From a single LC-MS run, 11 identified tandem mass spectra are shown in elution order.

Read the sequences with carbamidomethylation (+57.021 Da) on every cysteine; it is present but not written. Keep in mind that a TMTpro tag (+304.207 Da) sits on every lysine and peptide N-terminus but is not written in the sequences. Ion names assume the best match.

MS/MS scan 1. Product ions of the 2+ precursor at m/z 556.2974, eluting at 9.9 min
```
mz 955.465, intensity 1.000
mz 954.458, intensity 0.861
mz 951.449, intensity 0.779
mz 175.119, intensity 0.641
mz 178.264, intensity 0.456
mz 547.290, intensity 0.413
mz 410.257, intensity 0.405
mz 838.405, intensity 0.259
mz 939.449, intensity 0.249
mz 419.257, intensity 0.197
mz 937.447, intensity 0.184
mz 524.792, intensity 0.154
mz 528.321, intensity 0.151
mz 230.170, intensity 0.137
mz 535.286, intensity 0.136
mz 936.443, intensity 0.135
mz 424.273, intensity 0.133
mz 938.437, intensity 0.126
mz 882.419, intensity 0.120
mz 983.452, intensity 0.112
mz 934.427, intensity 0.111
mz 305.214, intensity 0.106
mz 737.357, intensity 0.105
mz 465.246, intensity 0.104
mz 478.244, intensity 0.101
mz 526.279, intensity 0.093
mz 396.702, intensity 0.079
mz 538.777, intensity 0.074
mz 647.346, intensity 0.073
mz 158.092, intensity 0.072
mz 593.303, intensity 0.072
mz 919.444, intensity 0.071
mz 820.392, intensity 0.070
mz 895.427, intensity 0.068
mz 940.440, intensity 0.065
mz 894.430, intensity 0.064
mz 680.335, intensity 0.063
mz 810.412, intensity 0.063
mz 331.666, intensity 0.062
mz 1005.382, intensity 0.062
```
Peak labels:
175.119 y1
647.346 y6
465.246 b1
593.303 b2
680.335 b3
737.357 b4
838.405 b5
158.092 y1-NH3
820.392 b5-H2O
810.412 a5
547.290 prec-H2O++
305.214 cleaved tag
Call: CQSGTVR
Confidence: secure
Chemical formula: C38[13C]7H79N13[15N]2O15S; Theoretical neutral mass: 1110.5776 Da; Observed mass: 1110.580 Da

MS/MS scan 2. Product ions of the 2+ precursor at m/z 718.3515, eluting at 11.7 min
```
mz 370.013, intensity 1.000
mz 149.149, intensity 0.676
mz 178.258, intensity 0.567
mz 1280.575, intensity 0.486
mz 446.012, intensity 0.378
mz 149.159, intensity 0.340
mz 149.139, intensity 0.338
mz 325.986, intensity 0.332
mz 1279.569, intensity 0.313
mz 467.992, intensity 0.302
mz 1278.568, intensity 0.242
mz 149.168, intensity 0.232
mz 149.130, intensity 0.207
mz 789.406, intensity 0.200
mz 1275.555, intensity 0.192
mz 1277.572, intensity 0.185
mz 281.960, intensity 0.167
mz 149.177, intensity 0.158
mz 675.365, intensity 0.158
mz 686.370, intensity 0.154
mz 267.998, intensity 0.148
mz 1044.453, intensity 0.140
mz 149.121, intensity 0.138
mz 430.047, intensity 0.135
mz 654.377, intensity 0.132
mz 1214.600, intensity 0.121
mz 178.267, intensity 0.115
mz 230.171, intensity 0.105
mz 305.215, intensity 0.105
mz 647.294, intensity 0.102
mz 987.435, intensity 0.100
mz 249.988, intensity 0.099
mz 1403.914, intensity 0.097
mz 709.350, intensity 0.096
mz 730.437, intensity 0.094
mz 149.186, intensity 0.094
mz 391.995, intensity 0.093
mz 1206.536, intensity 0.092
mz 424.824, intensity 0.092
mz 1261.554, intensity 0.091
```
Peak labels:
647.294 y6
987.435 y9
1044.453 y10
675.365 b4
789.406 b5
709.350 prec-H2O++
305.215 cleaved tag
Call: SGPENPGSACR
Confidence: probable
Chemical formula: C51[13C]7H95N17[15N]2O21S; Theoretical neutral mass: 1434.6846 Da; Observed mass: 1434.688 Da

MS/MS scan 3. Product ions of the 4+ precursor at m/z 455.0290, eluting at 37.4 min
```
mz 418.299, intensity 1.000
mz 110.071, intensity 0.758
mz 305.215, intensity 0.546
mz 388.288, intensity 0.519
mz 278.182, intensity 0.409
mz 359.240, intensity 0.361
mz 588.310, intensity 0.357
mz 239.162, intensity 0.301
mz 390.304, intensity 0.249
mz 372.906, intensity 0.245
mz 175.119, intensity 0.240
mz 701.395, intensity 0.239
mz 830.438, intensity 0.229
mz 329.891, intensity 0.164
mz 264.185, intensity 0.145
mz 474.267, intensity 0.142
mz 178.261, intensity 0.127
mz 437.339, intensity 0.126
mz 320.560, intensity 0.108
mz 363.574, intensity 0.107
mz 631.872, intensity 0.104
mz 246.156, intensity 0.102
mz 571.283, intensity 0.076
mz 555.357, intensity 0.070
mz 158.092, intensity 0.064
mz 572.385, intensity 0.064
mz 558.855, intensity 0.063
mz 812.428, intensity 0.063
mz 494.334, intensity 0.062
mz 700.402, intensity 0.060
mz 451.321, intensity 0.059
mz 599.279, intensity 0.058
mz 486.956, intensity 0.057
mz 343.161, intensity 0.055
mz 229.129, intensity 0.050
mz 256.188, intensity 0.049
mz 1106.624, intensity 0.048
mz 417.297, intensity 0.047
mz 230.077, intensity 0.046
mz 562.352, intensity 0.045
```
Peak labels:
175.119 y1
246.156 y2
359.240 y3
474.267 y4
588.310 y5
701.395 y6
830.438 y7
631.872 y8++
700.402 y9++
418.299 b1
555.357 b2
278.182 b2++
494.334 b3++
329.891 b3+++
558.855 b4++
372.906 b4+++
486.956 b7+++
158.092 y1-NH3
229.129 y2-NH3
571.283 y5-NH3
812.428 y7-H2O
390.304 a1
230.077 int. ND
343.161 int. LND
562.352 int. KE
110.071 H immonium
305.215 cleaved tag
Call: IHKELNDLAR
Confidence: secure
Chemical formula: C68[13C]14H139N19[15N]4O22; Theoretical neutral mass: 1816.0816 Da; Observed mass: 1816.087 Da

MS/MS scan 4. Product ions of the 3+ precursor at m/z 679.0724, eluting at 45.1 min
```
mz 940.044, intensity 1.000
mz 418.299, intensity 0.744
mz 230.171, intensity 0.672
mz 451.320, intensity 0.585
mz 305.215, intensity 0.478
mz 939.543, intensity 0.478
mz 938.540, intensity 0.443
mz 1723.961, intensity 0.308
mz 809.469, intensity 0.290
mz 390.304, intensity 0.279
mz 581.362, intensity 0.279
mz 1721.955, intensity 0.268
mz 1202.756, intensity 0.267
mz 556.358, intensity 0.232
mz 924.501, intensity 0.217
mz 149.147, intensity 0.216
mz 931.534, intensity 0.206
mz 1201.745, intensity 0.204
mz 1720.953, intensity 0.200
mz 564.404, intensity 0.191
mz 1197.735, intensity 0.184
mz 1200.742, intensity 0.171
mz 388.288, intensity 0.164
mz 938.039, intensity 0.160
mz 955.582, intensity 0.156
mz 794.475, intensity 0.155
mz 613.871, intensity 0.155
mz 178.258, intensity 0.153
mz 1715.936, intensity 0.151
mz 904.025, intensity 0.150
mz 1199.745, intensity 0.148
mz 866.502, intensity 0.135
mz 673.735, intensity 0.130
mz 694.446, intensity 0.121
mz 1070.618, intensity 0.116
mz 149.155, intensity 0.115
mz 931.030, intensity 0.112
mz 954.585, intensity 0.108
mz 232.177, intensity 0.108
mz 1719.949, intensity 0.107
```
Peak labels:
451.320 y1
556.358 y4++
613.871 y5++
418.299 b1
581.362 b2
694.446 b3
809.469 b4
924.501 b5
390.304 a1
305.215 cleaved tag
Call: IYIDDNNKK
Confidence: secure
Chemical formula: C73[13C]21H154N16[15N]6O26; Theoretical neutral mass: 2034.1931 Da; Observed mass: 2034.195 Da

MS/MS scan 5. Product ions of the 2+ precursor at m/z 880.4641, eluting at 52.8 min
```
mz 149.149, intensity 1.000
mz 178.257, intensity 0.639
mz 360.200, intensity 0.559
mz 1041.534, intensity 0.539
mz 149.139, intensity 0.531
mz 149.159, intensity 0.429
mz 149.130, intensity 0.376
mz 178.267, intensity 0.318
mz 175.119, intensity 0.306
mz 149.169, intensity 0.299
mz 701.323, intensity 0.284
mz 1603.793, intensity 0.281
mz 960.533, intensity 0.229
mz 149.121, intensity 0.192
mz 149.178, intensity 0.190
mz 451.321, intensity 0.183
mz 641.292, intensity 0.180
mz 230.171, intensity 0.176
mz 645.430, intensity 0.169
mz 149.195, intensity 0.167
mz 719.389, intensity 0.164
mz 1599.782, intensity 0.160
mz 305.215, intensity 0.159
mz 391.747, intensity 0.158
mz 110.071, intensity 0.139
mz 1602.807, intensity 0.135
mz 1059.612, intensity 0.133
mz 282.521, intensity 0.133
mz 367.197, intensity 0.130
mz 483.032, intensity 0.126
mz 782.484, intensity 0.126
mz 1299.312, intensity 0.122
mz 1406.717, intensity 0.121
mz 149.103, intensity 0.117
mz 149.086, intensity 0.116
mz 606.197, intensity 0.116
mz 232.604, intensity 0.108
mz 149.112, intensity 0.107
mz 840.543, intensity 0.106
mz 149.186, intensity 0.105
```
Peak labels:
175.119 y1
360.200 y3
701.323 y6
1041.534 y9
719.389 b4
960.533 b6
1059.612 b7
305.215 cleaved tag
Call: EGLDLQVPEDANR
Confidence: probable
Chemical formula: C68[13C]7H123N19[15N]2O27; Theoretical neutral mass: 1758.9073 Da; Observed mass: 1758.914 Da

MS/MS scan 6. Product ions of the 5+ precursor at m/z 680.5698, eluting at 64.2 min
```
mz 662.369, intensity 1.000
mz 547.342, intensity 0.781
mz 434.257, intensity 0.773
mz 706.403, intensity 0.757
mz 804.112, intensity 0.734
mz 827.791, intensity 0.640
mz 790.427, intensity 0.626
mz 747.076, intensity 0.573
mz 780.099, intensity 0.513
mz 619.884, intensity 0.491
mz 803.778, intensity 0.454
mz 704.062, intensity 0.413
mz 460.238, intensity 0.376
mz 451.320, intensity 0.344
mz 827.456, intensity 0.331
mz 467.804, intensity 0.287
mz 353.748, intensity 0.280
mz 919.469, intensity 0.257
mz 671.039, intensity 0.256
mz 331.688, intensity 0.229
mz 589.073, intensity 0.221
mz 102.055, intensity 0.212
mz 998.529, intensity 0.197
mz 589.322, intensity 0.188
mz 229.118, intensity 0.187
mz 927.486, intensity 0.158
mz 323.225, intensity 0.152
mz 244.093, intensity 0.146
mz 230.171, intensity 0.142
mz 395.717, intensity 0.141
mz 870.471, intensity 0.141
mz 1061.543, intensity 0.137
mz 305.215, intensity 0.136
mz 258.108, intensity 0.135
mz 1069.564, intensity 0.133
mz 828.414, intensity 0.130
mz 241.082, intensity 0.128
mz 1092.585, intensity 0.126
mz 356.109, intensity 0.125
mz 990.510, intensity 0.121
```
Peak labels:
451.320 y1
353.748 y3++
467.804 y5++
706.403 y9++
671.039 y14+++
704.062 y15+++
747.076 y16+++
780.099 y17+++
803.778 y18+++
827.456 y19+++
870.471 y20+++
434.257 b1
547.342 b2
662.369 b3
790.427 b4
919.469 b5
990.510 b6
1061.543 b7
229.118 int. ID
244.093 int. DQ
258.108 int. QE
102.055 E immonium
305.215 cleaved tag
804.112 y18+++ iso1
827.791 y19+++ iso1
Call: EIDQEAAVEVSQLRDPQHDLDRVK
Confidence: secure
Chemical formula: C133[13C]14H242N38[15N]4O49; Theoretical neutral mass: 3397.8087 Da; Observed mass: 3397.813 Da

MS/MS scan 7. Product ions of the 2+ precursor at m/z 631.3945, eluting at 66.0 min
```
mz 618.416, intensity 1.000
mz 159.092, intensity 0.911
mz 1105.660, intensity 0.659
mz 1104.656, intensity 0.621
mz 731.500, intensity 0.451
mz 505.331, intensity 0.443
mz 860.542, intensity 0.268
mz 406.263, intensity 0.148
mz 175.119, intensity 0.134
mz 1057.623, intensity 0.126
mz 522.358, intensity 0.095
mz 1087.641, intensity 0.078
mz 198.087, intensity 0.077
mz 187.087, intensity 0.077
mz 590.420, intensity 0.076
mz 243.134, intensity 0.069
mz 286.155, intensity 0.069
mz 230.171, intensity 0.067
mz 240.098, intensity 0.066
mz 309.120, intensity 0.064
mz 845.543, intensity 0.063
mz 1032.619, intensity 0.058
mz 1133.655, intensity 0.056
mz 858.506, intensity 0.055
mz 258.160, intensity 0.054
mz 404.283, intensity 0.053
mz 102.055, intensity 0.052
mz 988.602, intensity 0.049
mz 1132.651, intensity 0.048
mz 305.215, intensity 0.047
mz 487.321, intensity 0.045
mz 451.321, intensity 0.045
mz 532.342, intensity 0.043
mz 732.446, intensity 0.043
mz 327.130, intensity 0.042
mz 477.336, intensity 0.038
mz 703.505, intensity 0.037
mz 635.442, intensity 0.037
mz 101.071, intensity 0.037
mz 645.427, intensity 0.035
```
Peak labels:
175.119 y1
858.506 y7
404.283 b1
532.342 b2
645.427 b3
845.543 b5
101.071 Q immonium
102.055 E immonium
305.215 cleaved tag
Call: VQLSLLER
Confidence: probable
Chemical formula: C50[13C]7H101N13[15N]2O16; Theoretical neutral mass: 1260.7726 Da; Observed mass: 1260.774 Da

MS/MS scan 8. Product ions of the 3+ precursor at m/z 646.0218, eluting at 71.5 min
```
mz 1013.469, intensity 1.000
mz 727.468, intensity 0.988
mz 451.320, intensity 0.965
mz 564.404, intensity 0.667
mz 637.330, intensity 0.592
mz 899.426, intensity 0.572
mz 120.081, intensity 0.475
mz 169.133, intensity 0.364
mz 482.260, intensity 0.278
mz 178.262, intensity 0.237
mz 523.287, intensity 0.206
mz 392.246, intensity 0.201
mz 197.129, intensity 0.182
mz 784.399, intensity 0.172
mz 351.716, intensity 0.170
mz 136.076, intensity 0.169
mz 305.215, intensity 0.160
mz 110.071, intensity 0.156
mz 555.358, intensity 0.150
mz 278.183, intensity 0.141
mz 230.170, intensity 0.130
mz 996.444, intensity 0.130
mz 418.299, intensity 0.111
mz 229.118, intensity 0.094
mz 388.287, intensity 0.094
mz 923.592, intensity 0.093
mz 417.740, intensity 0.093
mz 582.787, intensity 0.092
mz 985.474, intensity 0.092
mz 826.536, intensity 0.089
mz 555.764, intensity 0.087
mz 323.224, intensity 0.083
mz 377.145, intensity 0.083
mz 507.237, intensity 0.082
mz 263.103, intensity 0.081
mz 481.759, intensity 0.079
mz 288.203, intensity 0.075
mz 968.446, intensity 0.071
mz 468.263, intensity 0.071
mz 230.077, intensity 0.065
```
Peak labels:
451.320 y1
564.404 y2
727.468 y3
826.536 y4
923.592 y5
392.246 b1
523.287 b2
637.330 b3
784.399 b4
899.426 b5
1013.469 b6
996.444 b6-NH3
985.474 a6
169.133 int. PV-CO
197.129 int. PV
230.077 int. DN
263.103 int. FD
377.145 int. NFD
120.081 F immonium
136.076 Y immonium
305.215 cleaved tag
Call: SMNFDNPVYLK
Confidence: secure
Chemical formula: C76[13C]14H140N16[15N]4O24S; Theoretical neutral mass: 1935.0421 Da; Observed mass: 1935.044 Da

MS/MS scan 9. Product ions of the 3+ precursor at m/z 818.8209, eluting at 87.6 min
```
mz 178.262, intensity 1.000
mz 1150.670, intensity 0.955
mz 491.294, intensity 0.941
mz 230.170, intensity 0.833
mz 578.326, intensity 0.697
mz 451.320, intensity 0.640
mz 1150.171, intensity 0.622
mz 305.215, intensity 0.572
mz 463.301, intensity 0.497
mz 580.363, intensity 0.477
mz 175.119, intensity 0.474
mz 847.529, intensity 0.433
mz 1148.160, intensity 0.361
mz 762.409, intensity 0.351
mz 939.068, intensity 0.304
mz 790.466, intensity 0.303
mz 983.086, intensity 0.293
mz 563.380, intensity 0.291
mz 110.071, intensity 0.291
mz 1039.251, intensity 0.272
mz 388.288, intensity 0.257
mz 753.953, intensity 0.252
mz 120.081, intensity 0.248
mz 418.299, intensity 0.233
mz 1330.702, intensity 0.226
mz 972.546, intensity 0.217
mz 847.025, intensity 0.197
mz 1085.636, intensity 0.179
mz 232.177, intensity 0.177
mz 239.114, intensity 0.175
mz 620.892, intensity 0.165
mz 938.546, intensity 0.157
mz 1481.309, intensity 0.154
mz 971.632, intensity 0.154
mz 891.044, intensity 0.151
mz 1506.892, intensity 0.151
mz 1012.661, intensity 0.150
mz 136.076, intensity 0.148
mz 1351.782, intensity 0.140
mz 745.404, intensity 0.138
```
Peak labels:
451.320 y1
580.363 y2
1012.661 y3
563.380 y4++
620.892 y5++
847.025 y9++
939.068 y11++
491.294 b1
578.326 b2
762.409 b4
972.546 b6
1085.636 b7
463.301 a1
790.466 int. EDLK
305.215 cleaved tag
Call: WSPSPLIEDLKEK
Confidence: secure
Chemical formula: C95[13C]21H187N19[15N]6O31; Theoretical neutral mass: 2453.4351 Da; Observed mass: 2453.441 Da

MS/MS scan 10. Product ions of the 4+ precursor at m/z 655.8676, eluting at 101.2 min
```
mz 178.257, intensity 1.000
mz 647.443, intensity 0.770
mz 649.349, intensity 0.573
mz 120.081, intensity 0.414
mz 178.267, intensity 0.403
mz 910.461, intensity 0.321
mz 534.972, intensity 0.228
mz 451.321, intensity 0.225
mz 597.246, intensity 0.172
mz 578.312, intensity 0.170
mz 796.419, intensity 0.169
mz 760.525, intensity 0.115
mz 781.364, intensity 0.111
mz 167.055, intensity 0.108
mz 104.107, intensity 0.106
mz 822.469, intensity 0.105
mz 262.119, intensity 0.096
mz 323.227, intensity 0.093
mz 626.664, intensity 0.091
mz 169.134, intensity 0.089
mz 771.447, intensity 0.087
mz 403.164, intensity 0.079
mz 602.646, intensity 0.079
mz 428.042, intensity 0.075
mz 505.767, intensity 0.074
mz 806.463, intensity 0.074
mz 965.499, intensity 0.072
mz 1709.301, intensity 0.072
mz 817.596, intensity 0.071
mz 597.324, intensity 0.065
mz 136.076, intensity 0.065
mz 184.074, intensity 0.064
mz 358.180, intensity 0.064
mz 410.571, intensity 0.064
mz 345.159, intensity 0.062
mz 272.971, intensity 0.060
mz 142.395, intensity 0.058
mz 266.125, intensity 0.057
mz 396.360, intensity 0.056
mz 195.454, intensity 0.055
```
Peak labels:
451.321 y1
647.443 y3
760.525 y4
806.463 y12++
578.312 b3
649.349 b4
796.419 b5
910.461 b6
262.119 int. FN
266.125 int. AGH
345.159 int. ALC
403.164 int. LCE
120.081 F immonium
Call: ESGAFNVALCELAGHLPVK
Confidence: probable
Chemical formula: C105[13C]14H192N26[15N]4O33S; Theoretical neutral mass: 2619.4340 Da; Observed mass: 2619.441 Da

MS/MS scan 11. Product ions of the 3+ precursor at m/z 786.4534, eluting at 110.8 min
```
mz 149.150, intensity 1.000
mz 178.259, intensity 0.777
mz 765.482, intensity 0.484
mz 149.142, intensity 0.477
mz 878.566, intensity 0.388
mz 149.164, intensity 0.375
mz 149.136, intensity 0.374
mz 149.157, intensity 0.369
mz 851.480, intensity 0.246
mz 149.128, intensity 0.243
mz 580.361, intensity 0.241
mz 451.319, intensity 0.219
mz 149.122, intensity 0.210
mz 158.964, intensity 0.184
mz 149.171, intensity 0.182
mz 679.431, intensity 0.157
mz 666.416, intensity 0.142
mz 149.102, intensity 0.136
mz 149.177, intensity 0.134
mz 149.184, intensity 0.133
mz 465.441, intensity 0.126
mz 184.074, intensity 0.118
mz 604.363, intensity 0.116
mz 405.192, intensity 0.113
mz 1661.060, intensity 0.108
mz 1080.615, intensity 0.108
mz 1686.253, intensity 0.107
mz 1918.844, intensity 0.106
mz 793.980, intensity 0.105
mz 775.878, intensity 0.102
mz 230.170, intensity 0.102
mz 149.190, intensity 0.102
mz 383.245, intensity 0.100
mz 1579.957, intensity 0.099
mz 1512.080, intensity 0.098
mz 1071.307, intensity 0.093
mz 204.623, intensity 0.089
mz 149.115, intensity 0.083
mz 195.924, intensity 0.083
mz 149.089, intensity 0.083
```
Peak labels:
451.319 y1
580.361 y2
679.431 y3
851.480 y5
666.416 b3
765.482 b4
878.566 b5
Call: FTLVLLDTEGLGDVEK
Confidence: probable
Chemical formula: C95[13C]14H179N19[15N]4O33; Theoretical neutral mass: 2356.3387 Da; Observed mass: 2356.338 Da

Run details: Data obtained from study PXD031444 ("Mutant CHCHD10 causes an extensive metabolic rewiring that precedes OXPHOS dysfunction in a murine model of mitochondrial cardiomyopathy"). Sampled organism(s): Mus musculus. The sample: material: heart. enzyme=trypsin. Measured on Orbitrap Fusion Lumos (HCD).